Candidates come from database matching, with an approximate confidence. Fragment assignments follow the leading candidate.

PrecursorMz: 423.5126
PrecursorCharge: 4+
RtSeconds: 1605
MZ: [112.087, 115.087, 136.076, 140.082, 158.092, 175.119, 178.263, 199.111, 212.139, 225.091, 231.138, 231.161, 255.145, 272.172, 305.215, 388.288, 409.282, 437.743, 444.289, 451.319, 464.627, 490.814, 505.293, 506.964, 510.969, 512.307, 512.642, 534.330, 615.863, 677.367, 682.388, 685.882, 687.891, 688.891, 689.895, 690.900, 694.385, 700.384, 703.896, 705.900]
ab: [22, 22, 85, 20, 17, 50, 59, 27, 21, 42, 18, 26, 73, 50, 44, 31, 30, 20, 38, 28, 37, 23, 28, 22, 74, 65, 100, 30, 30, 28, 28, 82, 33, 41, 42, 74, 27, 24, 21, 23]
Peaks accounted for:
y1 +R 175.119
y2 +P 272.172
y4^2 +LK[TMTpro] 409.282
y5^2 +Y 490.814
y6^2 +S 534.330
y7^2 +Y 615.863
b1^2 +[TMTpro]-R 231.161
b4^2 +YSY 437.743
y1-NH3 158.092
y2-NH3 255.145
b3-NH3 694.385
imm R-NH3 112.087
imm Y 136.076
intact tag 305.215
Candidate sequences:
1. [TMTpro]-RYSYLK[TMTpro]PR	99%
Mods: a TMTpro tag on the N-terminus and a TMTpro tag on K6
Monoisotopic mass: 1690.0176 Da
Matched intensity: 34%
From protein: ATP synthase F(0) complex subunit e, mitochondrial (Atp5me, Q06185)
Position in protein: 29-36
Organism: Mus musculus
Neutral mass: 1690.021 Da

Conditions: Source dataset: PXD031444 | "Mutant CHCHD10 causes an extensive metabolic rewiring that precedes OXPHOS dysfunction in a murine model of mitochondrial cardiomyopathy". Species sampled: Mus musculus. Conditions of this sample: material: heart. Protein digestion was performed with trypsin. Tandem mass spectra were obtained on Orbitrap Fusion Lumos by means of HCD fragmentation.